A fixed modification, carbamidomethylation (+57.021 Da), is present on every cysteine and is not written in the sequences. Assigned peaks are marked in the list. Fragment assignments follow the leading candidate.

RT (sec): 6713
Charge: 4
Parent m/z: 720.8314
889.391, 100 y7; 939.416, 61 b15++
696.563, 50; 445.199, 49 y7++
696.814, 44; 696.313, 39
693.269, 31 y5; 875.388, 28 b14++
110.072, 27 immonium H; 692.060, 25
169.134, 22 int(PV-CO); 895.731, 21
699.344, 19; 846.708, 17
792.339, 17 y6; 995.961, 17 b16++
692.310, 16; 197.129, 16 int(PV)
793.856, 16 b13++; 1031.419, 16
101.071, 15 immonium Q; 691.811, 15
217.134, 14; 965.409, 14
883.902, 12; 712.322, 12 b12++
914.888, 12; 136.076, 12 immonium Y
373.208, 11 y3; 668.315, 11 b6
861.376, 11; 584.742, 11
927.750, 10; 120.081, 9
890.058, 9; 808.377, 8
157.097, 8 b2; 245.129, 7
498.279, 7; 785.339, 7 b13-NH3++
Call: VGPYHNPQETYHYYQLPVCCPEK with an M+1 precursor
Posterior probability: 90%
Modifications: only the fixed ones | Molecular formula: C130H183N33O38S2 | Matched intensity: 54% | Backbone bonds with an ion: 10 of 22 | Source protein: Transmembrane 9 superfamily member 1 (TM9SF1, O15321) | Location: 49-71 | Organism: Homo sapiens | Precursor neutral mass: 2879.296 Da (M+1 peak)

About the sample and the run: The material is from Homo sapiens. Digestion: trypsin. The spectra were recorded with HCD fragmentation.